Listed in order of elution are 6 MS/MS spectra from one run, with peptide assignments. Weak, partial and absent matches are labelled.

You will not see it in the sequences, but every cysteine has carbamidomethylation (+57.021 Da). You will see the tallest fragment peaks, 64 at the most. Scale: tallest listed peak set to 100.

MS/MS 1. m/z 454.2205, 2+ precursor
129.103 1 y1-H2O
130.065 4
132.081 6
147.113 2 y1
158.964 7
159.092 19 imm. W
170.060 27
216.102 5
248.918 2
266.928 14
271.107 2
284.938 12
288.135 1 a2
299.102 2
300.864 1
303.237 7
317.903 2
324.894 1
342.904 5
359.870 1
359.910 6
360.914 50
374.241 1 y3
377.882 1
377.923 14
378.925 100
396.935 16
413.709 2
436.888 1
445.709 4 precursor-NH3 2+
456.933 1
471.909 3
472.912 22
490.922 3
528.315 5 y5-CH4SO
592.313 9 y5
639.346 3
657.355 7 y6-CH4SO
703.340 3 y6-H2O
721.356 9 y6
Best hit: WEAM[Oxidation]NIK 90%
Modified residues: oxidation on M4; Molecular formula: C40H62N10O12S; Calculated mass: 906.4269 Da; Cleavages seen: 4 of 6; Source protein: Small ribosomal subunit protein uS13 (rpsM, P73299); Location: 73-79; Taxon: Synechocystis sp.; Order taken from the database: A3-M4, N5-I6

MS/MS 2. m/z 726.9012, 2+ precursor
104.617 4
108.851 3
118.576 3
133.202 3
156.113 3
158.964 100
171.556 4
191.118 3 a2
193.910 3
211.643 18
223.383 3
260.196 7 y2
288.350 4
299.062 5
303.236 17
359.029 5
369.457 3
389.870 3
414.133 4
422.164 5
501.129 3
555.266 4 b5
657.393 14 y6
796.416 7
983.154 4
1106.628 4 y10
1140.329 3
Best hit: FAQAHLQPNSVLK 90%
Modified residues: none; Molecular formula: C66H105N19O18; Calculated mass: 1451.7885 Da; Cleavages seen: 4 of 12; Source protein: Penicillin-binding protein 4 (pbp, P74200); Location: 273-285; Taxon: Synechocystis sp.; Order taken from the database: F1-Q3, A4-H5, L6-Q7, P8-V11, L12-K13

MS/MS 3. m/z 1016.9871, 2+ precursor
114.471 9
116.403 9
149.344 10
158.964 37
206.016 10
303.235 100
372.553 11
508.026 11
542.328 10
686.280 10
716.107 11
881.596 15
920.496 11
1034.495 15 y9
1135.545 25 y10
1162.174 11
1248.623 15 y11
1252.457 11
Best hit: AVADNANELTGNLNQFADR 60%

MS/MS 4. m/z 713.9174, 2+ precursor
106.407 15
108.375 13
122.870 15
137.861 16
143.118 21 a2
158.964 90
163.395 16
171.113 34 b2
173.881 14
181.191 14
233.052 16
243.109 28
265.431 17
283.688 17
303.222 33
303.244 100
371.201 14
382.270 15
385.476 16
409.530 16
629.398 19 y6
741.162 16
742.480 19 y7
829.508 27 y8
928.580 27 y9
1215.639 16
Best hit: AVAEQVSLAIANIK 90%
Modified residues: none; Molecular formula: C63H111N17O20; Calculated mass: 1425.8191 Da; Cleavages seen: 5 of 13; Source protein: Sll1687 protein (sll1687, P73713); Location: 779-792; Taxon: Synechocystis sp.; Order taken from the database: A1-V2, A3-Q5, A9-K14

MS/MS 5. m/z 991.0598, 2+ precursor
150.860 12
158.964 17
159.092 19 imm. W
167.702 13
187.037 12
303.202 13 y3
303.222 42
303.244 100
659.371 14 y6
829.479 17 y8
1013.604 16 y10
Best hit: VLWLDQNVAIAVDQIVGK 60%

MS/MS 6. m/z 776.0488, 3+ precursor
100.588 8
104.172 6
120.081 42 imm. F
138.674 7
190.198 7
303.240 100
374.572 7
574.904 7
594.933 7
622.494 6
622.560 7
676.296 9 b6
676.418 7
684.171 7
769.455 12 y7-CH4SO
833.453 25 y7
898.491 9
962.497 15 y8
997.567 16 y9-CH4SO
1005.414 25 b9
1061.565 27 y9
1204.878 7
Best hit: VM[Oxidation]SNDLVDDFIVEGDM[Oxidation]LILR 90%
Modified residues: oxidation on M2 and oxidation on M16; Molecular formula: C100H164N24O35S2; Calculated mass: 2325.1232 Da; Cleavages seen: 5 of 19; Source protein: Transcription regulator LexA (lexA, P73722); Location: 114-133; Taxon: Synechocystis sp.; Order taken from the database: V1-L6, V7-D9, F10-I11, G14-R20

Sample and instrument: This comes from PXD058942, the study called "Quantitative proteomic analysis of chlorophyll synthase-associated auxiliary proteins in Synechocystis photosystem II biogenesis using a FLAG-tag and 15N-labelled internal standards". Sample: Synechocystis sp. PCC 6803. The study examines how chlorophyll synthase (ChlG) associates with Ycf39 and the high-light-inducible proteins HliC and HliD during photosystem II biogenesis in Synechocystis. FLAG-tagged ChlG complexes were pulled down from thylakoid membranes and quantified by mass spectrometry against 15N-labelled artificial protein standards. The deposited runs are two replicate pulldowns from the HliC knock-out strain after a shift to high light. Conditions of this sample: strain: FLAG-ChlG/ΔchlG/ΔhliC; genotype: FLAG-tagged ChlG, chlG deletion, hliC knockout; material: thylakoid membranes; treatment: high light (300 µmol photons m-2 s-1); time: 2 h high light; medium: BG11; extract: anti-FLAG pulldown of FLAG-ChlG complexes. Proteins were subjected to digestion with trypsin. The spectra were recorded on Q Exactive HF.